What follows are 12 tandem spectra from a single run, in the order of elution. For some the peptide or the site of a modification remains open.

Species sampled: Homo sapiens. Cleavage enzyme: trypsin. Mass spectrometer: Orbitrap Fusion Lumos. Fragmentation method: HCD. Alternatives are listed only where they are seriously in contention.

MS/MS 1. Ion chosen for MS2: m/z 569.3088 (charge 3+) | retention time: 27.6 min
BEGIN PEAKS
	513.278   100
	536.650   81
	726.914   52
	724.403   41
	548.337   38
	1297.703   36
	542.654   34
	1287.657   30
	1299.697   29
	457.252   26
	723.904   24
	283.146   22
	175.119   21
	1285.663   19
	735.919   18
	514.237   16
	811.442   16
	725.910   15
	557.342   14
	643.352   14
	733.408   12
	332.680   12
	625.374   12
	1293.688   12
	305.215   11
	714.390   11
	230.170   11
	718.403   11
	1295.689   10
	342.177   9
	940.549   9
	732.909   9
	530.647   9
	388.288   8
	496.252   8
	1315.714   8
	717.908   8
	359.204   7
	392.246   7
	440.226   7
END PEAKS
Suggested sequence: (+304.21)-STTK(+304.21)S(+79.97)PGPSR
Confidence: more likely than not
Other contenders: (+304.21)-ST(+79.97)TK(+304.21)SPGPSR (less likely)
Positional isomers that this scan does not fully resolve.
Annotation for the first candidate: y1 175.119, y3 359.204, y5 513.278, b1 392.246, y3-NH3 342.177, y5-NH3 496.252, b5-H3PO4++ 548.337, b7-H3PO4++ 625.374, prec-H3PO4+++ 536.650, whole tag 305.215

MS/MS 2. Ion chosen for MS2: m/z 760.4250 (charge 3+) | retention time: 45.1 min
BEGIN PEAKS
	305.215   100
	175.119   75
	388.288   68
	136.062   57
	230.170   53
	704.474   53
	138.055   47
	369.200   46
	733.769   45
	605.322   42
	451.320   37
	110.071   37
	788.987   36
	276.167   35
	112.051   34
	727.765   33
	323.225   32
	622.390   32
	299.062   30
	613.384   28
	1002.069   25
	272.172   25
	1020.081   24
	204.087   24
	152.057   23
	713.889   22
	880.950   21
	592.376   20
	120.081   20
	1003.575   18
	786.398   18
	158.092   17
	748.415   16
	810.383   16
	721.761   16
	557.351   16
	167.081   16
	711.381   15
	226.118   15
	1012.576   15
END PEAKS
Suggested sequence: (+304.21)-SGSS(+79.97)PEVK(+304.21)DK(+304.21)PR
Confidence: more likely than not
Other contenders: (+304.21)-S(+79.97)GSSPEVK(+304.21)DK(+304.21)PR (less likely); (+304.21)-SGS(+79.97)SPEVK(+304.21)DK(+304.21)PR (less likely)
Positional isomers that this scan does not fully resolve.
Annotation for the first candidate: y1 175.119, y2 272.172, y3 704.474, y8++ 788.987, y1-NH3 158.092, b4-H3PO4 605.322, prec-H3PO4+++ 727.765, whole tag 305.215

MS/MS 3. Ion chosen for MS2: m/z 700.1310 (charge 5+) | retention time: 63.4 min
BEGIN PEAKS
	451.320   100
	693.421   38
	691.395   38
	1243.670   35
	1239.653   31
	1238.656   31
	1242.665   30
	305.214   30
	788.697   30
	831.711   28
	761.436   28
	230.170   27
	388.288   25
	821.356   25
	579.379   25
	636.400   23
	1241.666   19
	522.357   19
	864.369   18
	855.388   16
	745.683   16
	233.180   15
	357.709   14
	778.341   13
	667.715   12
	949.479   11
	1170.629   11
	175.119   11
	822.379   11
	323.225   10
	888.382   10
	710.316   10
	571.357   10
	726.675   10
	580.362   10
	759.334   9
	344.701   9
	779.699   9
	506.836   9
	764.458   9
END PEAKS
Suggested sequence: (+304.21)-LVEDERSDREETESS(+79.97)EGEEAAAGGGAK(+304.21)
Confidence: less likely
Other contenders: (+304.21)-LVEDERSDREETES(+79.97)SEGEEAAAGGGAK(+304.21) (less likely); (+304.21)-LVEDERS(+79.97)DREETESSEGEEAAAGGGAK(+304.21) (less likely); (+304.21)-LVEDERSDREET(+79.97)ESSEGEEAAAGGGAK(+304.21) (less likely)
Positional isomers that this scan does not fully resolve.
Annotation for the first candidate: y1 451.320, y2 522.357, y3 579.379, y4 636.400, y5 693.421, y6 764.458, b4 761.436, b17+++ 778.341, b18+++ 821.356, b19+++ 864.369, whole tag 305.214

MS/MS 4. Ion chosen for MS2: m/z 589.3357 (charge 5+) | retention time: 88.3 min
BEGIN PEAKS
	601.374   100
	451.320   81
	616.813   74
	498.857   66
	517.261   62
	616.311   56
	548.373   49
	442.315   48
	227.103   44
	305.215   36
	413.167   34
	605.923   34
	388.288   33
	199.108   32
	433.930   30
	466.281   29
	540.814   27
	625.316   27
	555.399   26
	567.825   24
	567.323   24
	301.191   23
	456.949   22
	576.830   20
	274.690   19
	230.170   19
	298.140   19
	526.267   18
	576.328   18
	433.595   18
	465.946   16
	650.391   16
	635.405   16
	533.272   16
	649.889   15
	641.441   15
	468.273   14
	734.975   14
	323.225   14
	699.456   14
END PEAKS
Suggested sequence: (+304.21)-RAS(+79.97)PPGTPTPEADATLLK(+304.21)K(+304.21)
Confidence: highly likely
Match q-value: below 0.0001
Annotation: y1 451.320, y2++ 442.315, y3++ 498.857, y4++ 555.399, y5++ 605.923, y6++ 641.441, b7++ 526.267, b9++ 625.316, b3-H3PO4 601.374, b3-H3PO4++ 301.191, b7-H2O++ 517.261, b9-H3PO4++ 576.328, b9-H2O++ 616.311, int(TP) 199.108, int(PE) 227.103, int(PEA) 298.140, int(PEAD) 413.167, whole tag 305.215, b9-H3PO4++ isotope 576.830, b9-H2O++ isotope 616.813

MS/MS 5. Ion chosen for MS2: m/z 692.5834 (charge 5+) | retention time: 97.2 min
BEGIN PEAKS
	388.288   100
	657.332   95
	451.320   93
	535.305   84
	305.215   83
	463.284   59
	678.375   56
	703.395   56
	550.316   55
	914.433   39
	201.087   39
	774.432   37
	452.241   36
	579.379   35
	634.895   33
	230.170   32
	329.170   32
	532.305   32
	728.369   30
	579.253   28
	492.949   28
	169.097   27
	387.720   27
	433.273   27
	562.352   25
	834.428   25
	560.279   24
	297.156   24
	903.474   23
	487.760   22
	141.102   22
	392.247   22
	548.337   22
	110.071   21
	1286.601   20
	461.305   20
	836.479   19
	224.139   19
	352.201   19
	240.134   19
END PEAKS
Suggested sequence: (+304.21)-SASQS(+79.97)SLDK(+304.21)LDQELK(+304.21)EQQK(+304.21)
Confidence: about even
Other contenders: (+304.21)-SASQSS(+79.97)LDK(+304.21)LDQELK(+304.21)EQQK(+304.21) (about even)
Positional isomers that this scan does not fully resolve.
Annotation for the first candidate: y1 451.320, y2 579.379, y4 836.479, y5++ 634.895, b1 392.247, b2 463.284, b3 550.316, b4 678.375, y2-NH3 562.352, b3-H2O 532.305, b6-H3PO4 834.428, whole tag 305.215

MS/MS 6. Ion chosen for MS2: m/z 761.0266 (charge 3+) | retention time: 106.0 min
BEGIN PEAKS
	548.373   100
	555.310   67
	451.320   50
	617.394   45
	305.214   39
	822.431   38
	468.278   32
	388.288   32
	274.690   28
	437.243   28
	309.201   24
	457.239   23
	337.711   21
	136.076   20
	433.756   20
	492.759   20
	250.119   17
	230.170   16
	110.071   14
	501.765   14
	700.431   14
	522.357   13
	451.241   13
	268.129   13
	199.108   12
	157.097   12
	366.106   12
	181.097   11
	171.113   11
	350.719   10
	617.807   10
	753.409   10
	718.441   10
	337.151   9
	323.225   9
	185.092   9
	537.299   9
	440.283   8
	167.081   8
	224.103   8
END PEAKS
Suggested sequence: (+304.21)-YSPTS(+79.97)PTYSPTS(+79.97)PK(+304.21)
Confidence: more likely than not
Other contenders: (+304.21)-YSPTSPTYS(+79.97)PTS(+79.97)PK(+304.21) (less likely)
Positional isomers that this scan does not fully resolve.
Annotation for the first candidate: y1 451.320, y2 548.373, y2++ 274.690, y5++ 457.239, b1 468.278, b2 555.310, b4 753.409, y3-H3PO4 617.394, y3-H3PO4++ 309.201, y4-H3PO4 718.441, b2-H2O 537.299, b5-H3PO4 822.431, a1 440.283, int(SP-CO) 157.097, int(SP-H2O) 167.081, int(PT-CO) 171.113, int(PT-H2O) 181.097, int(SP) 185.092, int(PT) 199.108, int(PTS(+79.97)) 366.106, immonium Y 136.076, whole tag 305.214

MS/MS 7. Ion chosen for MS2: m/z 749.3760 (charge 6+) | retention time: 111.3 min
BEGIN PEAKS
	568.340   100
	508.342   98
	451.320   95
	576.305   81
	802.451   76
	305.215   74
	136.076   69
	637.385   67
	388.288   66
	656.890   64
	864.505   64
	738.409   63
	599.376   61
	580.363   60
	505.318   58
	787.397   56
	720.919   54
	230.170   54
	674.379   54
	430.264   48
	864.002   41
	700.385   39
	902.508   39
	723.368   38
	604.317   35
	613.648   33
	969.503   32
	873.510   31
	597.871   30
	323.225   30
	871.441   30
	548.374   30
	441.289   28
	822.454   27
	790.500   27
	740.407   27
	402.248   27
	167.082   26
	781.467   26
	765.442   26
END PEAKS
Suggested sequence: (+304.21)-SGK(+304.21)QGS(+79.97)PDQVS(+79.97)PVSEM(+15.99)TSTSLYQDK(+304.21)QEGK(+304.21)
Confidence: highly likely
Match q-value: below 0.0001
Annotation: y1 451.320, y2 508.342, y3 637.385, y4 765.442, y5++ 599.376, y6++ 656.890, y7++ 720.919, y8++ 802.451, y10++ 902.508, b3++ 441.289, b4++ 505.318, b8++ 723.368, b9++ 787.397, b6-H3PO4++ 568.340, b8-H3PO4++ 674.379, b9-H3PO4++ 738.409, b11-H3PO4++ 871.441, b13-H3PO4++ 969.503, immonium Y 136.076, whole tag 305.215

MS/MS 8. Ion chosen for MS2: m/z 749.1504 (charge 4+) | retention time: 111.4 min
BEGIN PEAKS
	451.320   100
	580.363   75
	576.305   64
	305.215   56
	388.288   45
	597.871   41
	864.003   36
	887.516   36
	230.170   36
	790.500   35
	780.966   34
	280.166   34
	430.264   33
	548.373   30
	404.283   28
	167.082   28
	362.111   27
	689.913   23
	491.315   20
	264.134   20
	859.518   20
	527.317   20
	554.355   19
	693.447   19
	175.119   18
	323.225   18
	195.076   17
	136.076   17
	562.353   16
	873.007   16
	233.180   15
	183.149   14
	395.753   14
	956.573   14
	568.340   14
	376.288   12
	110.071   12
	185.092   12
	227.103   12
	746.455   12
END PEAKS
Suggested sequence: (+304.21)-VSPSK(+304.21)SPSLS(+79.97)PSPPS(+79.97)PLEK(+304.21)
Confidence: highly likely
Other contenders: (+304.21)-VSPSK(+304.21)SPSLSPS(+79.97)PPS(+79.97)PLEK(+304.21) (less likely)
Positional isomers that this scan does not fully resolve.
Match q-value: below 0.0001
Annotation for the first candidate: y1 451.320, y2 580.363, y3 693.447, y4 790.500, y4++ 395.753, y7++ 576.305, b1 404.283, b2 491.315, b5++ 554.355, b6++ 597.871, b8++ 689.913, b9++ 746.455, y2-H2O 562.353, y5-H3PO4 859.518, y5-H3PO4++ 430.264, y6-H3PO4 956.573, y7-H3PO4++ 527.317, b10-H3PO4++ 780.966, b12-H3PO4++ 873.007, a1 376.288, int(SP-H2O) 167.082, int(SP) 185.092, int(PPS(+79.97)) 362.111, whole tag 305.215

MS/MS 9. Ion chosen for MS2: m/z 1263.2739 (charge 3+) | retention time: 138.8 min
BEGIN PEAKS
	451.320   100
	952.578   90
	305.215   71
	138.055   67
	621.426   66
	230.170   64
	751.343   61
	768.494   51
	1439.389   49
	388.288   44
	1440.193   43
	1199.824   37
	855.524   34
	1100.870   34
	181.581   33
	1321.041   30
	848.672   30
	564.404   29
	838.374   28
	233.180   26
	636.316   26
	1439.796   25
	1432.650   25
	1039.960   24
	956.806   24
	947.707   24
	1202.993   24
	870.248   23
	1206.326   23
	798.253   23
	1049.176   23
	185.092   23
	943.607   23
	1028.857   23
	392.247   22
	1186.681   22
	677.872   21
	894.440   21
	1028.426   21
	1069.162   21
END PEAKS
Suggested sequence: (+304.21)-SEDDSAK(+304.21)FDS(+79.97)NEEDSASVFSPSFGLK(+304.21)
Confidence: less likely
Other contenders: (+304.21)-SEDDSAK(+304.21)FDSNEEDS(+79.97)ASVFSPSFGLK(+304.21) (less likely); (+304.21)-SEDDSAK(+304.21)FDSNEEDSAS(+79.97)VFSPSFGLK(+304.21) (less likely); (+304.21)-SEDDSAK(+304.21)FDSNEEDSASVFS(+79.97)PSFGLK(+304.21) (less likely)
Positional isomers that this scan does not fully resolve.
Annotation for the first candidate: y1 451.320, y2 564.404, y3 621.426, y4 768.494, y5 855.524, y6 952.578, y8 1186.681, y20++ 1440.193, b1 392.247, b3 636.316, b4 751.343, b5 838.374, whole tag 305.215

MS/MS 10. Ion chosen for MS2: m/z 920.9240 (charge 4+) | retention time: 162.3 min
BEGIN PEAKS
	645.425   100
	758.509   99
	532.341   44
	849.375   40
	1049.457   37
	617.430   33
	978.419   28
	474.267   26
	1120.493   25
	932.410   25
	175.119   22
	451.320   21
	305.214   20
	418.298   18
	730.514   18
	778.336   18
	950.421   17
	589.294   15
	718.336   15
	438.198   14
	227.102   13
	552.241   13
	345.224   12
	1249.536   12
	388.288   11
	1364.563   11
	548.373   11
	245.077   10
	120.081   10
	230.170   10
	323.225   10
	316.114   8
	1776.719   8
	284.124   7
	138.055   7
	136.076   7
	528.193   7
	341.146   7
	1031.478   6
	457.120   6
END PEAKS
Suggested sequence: (+304.21)-LGGLLPPGGEGGPEATVVS(+79.97)DEDEAAEMEDEAVR
Confidence: highly likely
Other contenders: (+304.21)-LGGLLPPGGEGGPEAT(+79.97)VVSDEDEAAEMEDEAVR (less likely)
Positional isomers that this scan does not fully resolve.
Annotation for the first candidate: y1 175.119, y3 345.224, y4 474.267, y5 589.294, y6 718.336, y7 849.375, y8 978.419, y9 1049.457, y10 1120.493, y11 1249.536, y12 1364.563, b1 418.298, b3 532.341, b4 645.425, b5 758.509, y10-NH3++ 552.241, y16-H3PO4 1776.719, a4 617.430, a5 730.514, int(PE) 227.102, int(DE) 245.077, int(GPE) 284.124, int(DEA) 316.114, int(PGGE) 341.146, int(PPGGE) 438.198, whole tag 305.214

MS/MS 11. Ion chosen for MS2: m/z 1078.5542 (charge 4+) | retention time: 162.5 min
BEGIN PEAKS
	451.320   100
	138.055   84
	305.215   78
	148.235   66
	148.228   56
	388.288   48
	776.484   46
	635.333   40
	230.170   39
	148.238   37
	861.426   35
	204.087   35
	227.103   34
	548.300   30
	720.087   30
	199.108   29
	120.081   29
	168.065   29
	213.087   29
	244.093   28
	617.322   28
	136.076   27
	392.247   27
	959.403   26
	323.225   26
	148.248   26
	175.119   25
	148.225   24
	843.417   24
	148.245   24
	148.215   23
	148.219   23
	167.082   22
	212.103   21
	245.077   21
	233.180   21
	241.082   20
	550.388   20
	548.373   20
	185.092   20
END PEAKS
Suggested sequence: (+304.21)-SSSS(+79.97)PELQTLQDILGDPGDK(+304.21)ADVGRLS(+79.97)PEVK(+304.21)
Confidence: less likely
Other contenders: (+304.21)-SSS(+79.97)SPELQTLQDILGDPGDK(+304.21)ADVGRLS(+79.97)PEVK(+304.21) (less likely); (+304.21)-SS(+79.97)SSPELQTLQDILGDPGDK(+304.21)ADVGRLS(+79.97)PEVK(+304.21) (less likely)
Positional isomers that this scan does not fully resolve.
Annotation for the first candidate: y1 451.320, y2 550.388, y4 776.484, b1 392.247, b6 959.403, b3-H2O 548.300, b4-H3PO4 635.333, b6-H3PO4 861.426, whole tag 305.215

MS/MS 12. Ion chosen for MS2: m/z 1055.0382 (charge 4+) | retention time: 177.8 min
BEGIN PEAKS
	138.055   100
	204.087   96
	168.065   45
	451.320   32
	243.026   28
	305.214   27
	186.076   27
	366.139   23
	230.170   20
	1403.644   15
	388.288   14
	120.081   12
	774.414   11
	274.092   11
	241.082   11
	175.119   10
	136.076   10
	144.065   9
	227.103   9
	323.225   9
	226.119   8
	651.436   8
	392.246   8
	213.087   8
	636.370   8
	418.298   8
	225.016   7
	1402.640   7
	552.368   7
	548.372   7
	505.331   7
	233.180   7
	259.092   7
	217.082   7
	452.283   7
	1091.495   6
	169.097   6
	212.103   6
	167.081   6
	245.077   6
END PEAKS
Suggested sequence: (+304.21)-SLMS(+79.97)S(+79.97)PEDLTK(+304.21)DFEELK(+304.21)AEEVDVTK(+304.21)
Confidence: more likely than not
Other contenders: (+304.21)-SLMSS(+79.97)PEDLT(+79.97)K(+304.21)DFEELK(+304.21)AEEVDVTK(+304.21) (less likely); (+304.21)-SLMS(+79.97)SPEDLT(+79.97)K(+304.21)DFEELK(+304.21)AEEVDVTK(+304.21) (less likely)
Positional isomers that this scan does not fully resolve.
Annotation for the first candidate: y1 451.320, y2 552.368, y3 651.436, b1 392.246, b2 505.331, b3 636.370, immonium F 120.081, whole tag 305.214